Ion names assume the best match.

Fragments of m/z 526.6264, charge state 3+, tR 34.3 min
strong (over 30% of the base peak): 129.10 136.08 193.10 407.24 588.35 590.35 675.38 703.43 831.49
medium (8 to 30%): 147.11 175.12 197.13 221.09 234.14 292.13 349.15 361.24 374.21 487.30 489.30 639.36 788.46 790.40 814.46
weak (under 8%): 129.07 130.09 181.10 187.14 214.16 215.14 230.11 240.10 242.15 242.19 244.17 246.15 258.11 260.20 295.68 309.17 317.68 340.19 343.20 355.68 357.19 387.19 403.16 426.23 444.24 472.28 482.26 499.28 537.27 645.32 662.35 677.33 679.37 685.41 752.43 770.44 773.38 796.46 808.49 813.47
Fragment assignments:
175.12 y1
246.15 y2
374.21 y3
487.30 y4
588.35 y5
675.38 y6
788.46 y7
242.19 b2
499.28 b4
662.35 b5
790.40 b6
357.19 y3-NH3
770.44 y7-H2O
482.26 b4-NH3
645.32 b5-NH3
773.38 b6-NH3
387.19 b6-NH3²⁺
343.20 int TLQ
136.08 imm(Y)
Interpretation: LKEQYQLSTLQAR
Est. probability: 98%
Chemical formula: C69H116N20O22 | Share of listed intensity explained: 36% | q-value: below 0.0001
Probably mixed in: GYQLTQTIK, 2+, precursor 526.29. Ions: y1 147.11, b2 221.09, y2 260.20, b3 349.15, y3 361.24, y4 489.30, y5 590.35, y6 703.43, y7 831.49

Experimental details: The sample was sourced from Maribacter sp. MAR_2009_72. Sample conditions: strain: MAR_2009_72 (DSM 29384); material: cells; medium: HaHa_100V with 0.3 g/L casamino acids; treatment: galactose; dose: 2 g/L; time: harvest at OD600 0.25. The digest was prepared with trypsin. Instrument = Q Exactive HF; fragmentation = HCD.